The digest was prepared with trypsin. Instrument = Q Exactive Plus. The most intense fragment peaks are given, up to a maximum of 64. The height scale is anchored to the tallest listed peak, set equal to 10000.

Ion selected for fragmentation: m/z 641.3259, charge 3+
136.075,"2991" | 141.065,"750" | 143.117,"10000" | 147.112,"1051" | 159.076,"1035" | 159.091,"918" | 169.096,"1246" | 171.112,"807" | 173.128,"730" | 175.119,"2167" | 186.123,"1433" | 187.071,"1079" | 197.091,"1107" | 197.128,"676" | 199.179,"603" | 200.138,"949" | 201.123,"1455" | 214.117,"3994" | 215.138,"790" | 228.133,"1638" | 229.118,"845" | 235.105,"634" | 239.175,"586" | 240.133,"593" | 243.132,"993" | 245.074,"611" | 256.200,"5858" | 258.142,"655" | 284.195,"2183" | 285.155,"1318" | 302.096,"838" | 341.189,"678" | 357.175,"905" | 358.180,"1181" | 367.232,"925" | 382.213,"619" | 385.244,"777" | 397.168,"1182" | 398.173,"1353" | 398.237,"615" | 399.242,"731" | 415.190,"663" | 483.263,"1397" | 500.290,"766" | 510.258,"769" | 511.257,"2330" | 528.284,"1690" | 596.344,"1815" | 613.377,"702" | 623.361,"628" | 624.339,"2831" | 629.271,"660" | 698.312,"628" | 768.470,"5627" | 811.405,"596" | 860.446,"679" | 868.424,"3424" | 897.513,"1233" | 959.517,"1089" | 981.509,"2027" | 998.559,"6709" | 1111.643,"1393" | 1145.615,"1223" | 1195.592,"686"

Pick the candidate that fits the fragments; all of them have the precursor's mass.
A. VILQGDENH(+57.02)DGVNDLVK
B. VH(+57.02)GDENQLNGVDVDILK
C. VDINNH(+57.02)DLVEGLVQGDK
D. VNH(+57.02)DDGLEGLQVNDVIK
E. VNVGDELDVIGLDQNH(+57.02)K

E (VNVGDELDVIGLDQNH(+57.02)K). The b and y ion matches total 1 for A, 1 for B, 1 for C, 2 for D and 8 for E.

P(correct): 85%
Identified fragments: 147.112 is y1, 186.123 is a2, 197.091 is b2-NH3, 214.117 is b2, 341.189 is y2, 698.312 is y5, 811.405 is y6, 868.424 is y7, 981.509 is y8, 1195.592 is y10